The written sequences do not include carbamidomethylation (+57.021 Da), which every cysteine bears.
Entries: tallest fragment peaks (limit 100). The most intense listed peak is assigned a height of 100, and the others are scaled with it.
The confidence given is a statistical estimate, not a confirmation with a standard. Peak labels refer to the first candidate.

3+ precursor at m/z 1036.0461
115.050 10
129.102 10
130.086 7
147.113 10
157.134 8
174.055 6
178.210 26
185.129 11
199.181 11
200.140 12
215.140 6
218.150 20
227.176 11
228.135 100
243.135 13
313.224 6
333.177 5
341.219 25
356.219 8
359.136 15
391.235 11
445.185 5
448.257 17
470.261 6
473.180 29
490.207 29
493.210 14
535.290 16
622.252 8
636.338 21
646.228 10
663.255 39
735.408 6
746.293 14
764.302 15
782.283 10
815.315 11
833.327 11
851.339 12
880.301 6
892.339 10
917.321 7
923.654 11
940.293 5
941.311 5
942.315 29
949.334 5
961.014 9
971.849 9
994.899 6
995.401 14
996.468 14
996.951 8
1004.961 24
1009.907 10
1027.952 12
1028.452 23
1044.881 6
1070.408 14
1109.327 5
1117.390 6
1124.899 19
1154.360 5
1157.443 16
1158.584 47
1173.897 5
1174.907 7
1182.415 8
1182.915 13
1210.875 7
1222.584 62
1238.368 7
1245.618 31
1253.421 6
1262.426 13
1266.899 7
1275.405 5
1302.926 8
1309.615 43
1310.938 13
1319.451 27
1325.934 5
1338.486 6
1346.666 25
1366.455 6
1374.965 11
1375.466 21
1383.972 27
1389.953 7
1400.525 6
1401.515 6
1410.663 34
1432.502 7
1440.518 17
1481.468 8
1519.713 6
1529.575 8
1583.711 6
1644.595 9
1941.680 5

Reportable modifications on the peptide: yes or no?
Yes, report acetylation on the N-terminus.

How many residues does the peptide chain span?
Residues: 24.

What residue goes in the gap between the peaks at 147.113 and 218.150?
Peak-to-peak difference 71.037; matches alanine (A), residue mass 71.037.

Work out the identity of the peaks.
147.113 = y1 +K | 218.150 = y2 +A | 333.177 = y3 +D | 493.210 = y4 +C | 622.252 = y5 +E | 782.283 = y6 +C | 942.315 = y7 +C | 1070.408 = y8 +K | 1157.443 = y9 +S | 1400.525 = y11 +NE | 1529.575 = y12 +E | 1644.595 = y13 +D | 1941.680 = y15 +CH | 1044.881 = y16^2 +F | 1124.899 = y17^2 +C | 1182.415 = y18^2 +D | 1262.426 = y19^2 +C | 1319.451 = y20^2 +N | 1383.972 = y21^2 +E | 1440.518 = y22^2 +L | 129.102 = y1-H2O | 130.086 = y1-NH3 | 200.140 = y2-H2O | 1173.897 = y18-NH3^2 | 1253.421 = y19-H2O^2 | 1310.938 = y20-NH3^2 | 1374.965 = y21-H2O^2 | 1375.466 = y21-NH3^2 | 356.219 = internal LLE | 470.261 = internal LLEN | 1182.915 = y18^2 M+1 | 1401.515 = y11 M+1

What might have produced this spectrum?
(+42.01)-ALLENCDCFCHDENESKCCECDAK
Posterior probability: 90%
Alternatives: none

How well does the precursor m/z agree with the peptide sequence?
The error is -5.5 ppm, given a calculated m/z of 1036.0518.